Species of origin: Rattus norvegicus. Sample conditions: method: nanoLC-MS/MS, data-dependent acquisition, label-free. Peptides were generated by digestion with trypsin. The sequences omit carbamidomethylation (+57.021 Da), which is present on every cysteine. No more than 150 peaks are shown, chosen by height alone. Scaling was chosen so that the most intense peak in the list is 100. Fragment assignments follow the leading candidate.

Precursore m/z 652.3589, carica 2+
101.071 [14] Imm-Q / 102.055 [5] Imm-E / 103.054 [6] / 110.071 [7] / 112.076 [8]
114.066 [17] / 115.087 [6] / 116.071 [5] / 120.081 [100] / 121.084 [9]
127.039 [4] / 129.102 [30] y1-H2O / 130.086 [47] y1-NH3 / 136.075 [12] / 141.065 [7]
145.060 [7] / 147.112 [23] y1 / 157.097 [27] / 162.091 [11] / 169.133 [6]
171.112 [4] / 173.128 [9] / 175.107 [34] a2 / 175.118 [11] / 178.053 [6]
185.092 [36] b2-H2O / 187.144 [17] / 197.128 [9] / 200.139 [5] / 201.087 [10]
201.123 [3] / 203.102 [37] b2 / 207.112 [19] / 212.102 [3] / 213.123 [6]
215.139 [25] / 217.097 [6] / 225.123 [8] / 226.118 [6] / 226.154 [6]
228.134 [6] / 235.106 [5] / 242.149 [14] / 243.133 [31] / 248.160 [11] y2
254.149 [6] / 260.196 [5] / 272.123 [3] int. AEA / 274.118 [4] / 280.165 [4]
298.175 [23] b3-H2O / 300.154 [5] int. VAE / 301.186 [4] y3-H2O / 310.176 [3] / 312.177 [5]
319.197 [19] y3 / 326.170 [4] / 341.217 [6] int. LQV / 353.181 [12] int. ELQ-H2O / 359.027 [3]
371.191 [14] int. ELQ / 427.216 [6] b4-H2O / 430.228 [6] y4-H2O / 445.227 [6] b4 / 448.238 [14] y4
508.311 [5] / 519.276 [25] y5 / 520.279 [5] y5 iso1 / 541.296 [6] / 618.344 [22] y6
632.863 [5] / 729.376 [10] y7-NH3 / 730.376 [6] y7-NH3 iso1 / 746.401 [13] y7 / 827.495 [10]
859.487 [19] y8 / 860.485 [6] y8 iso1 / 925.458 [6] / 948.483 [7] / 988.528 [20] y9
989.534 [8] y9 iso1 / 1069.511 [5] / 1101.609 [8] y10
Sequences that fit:
* TTIELQVAEATK - almost certain, 99%
Modifications: none
Elemental formula: C56H98N14O21
Error: +0.1 ppm
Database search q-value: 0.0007
Species: Rattus norvegicus
Observed mass: 1302.703 Da